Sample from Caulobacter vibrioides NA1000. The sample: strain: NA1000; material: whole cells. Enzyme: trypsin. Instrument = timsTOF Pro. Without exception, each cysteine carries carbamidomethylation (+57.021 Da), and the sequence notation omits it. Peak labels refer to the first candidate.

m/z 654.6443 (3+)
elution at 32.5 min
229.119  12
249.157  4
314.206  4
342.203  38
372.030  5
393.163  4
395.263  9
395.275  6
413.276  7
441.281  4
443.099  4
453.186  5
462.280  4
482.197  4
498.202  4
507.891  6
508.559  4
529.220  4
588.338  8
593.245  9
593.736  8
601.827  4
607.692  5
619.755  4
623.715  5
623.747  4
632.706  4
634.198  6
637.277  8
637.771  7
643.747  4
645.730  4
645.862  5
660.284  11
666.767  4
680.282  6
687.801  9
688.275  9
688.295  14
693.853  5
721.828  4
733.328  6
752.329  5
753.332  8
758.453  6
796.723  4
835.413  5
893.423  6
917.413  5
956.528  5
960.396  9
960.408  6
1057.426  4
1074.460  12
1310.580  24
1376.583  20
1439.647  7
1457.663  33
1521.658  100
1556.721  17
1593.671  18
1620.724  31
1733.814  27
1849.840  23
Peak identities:
| m/z | ion |
|---|---|
| 660.284 | y5 |
| 960.396 | y7 +YH |
| 1074.460 | y8 +N |
| 637.277 | y10++ +AQ |
| 687.801 | y11++ +T |
| 1521.658 | y12 +F |
| 1620.724 | y13 +V |
| 1733.814 | y14 +L |
| 229.119 | b2 +LD |
| 342.203 | b3 +L |
| 588.338 | b5 +VF |
| 1057.426 | y8-NH3 |
| 529.220 | y8-NH3++ |
| 593.245 | y9-NH3++ |
| 1457.663 | y12-CH4SO |
| 752.329 | y12-H2O++ |
| 1556.721 | y13-CH4SO |
| 314.206 | a3 |
Suggested sequence: LDLVFTAQNYHDM(+15.99)HNK
ID confidence: 0.99
Mass error: +0.5 ppm | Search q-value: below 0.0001 | Order not fixed by the main ion series: L1-D2, A7-Q8, Y10-H11, D12-K16